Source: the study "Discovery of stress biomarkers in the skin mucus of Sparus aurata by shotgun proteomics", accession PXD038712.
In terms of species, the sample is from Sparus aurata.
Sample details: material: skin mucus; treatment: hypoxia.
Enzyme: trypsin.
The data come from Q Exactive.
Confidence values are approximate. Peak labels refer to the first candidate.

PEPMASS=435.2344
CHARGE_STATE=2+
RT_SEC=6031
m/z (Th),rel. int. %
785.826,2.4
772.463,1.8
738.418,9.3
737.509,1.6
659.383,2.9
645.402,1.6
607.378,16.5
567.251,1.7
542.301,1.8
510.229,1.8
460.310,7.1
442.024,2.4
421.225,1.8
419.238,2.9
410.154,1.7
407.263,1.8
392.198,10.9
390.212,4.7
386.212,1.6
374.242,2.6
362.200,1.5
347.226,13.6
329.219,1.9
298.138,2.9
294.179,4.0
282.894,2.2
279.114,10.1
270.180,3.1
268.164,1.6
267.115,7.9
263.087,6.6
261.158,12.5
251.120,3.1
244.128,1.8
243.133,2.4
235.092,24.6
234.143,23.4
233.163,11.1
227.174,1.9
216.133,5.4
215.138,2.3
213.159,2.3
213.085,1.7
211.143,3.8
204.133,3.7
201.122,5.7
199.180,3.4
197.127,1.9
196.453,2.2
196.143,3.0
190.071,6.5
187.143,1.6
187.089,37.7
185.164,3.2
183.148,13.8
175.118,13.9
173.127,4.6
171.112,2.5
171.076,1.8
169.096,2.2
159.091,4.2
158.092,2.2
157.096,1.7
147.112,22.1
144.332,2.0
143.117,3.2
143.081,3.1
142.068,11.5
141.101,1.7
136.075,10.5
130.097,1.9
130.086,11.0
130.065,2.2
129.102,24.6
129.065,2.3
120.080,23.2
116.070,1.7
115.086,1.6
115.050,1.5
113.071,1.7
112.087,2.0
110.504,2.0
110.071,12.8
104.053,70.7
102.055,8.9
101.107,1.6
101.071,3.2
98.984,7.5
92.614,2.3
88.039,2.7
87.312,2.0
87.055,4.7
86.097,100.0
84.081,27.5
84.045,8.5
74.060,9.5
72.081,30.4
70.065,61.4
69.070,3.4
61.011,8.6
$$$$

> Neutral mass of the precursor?
868.454 Da [(m/z − 1.00728) × 2].

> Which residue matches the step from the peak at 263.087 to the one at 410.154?
Observed difference: 147.067. Matching residue: phenylalanine (F). Residue mass: 147.068.

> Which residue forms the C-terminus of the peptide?
Lysine, written K.

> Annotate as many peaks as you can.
[(86.097, "Imm-L/I"), (104.053, "Imm-M"), (84.081, "Imm-K-NH3"), (235.092, "a(2)"), (129.102, "y(1)-H2O"), (234.143, "y(2)"), (120.080, "Imm-F"), (147.112, "y(1)"), (607.378, "y(5)"), (347.226, "y(3)"), (261.158, "internal-FL"), (233.163, "internal-FL-CO"), (130.086, "y(1)-NH3"), (392.198, "internal-MFL"), (279.114, "internal-MF"), (738.418, "y(6)"), (460.310, "y(4)"), (263.087, "b(2)"), (201.122, "internal-LS"), (216.133, "y(2)-H2O"), (173.127, "internal-LS-CO"), (199.180, "internal-LL-CO"), (251.120, "internal-MF-CO"), (374.242, "internal-FLL"), (329.219, "y(3)-H2O"), (227.174, "internal-LL"), (410.154, "b(3)"), (101.107, "Imm-K")]

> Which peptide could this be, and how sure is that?
MMFLLSK
Assignment confidence: confident

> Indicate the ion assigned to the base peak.
The peak at m/z 86.097 comes from Imm-L/I, that is, the immonium ion of leucine or isoleucine.

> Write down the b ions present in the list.
b2 and b3.

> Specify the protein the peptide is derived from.
Dynactin 3 (p22) (DCTN3, A0A671VMD5), residues 159 to 165.

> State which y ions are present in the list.
y1, y2, y3, y4, y5 and y6.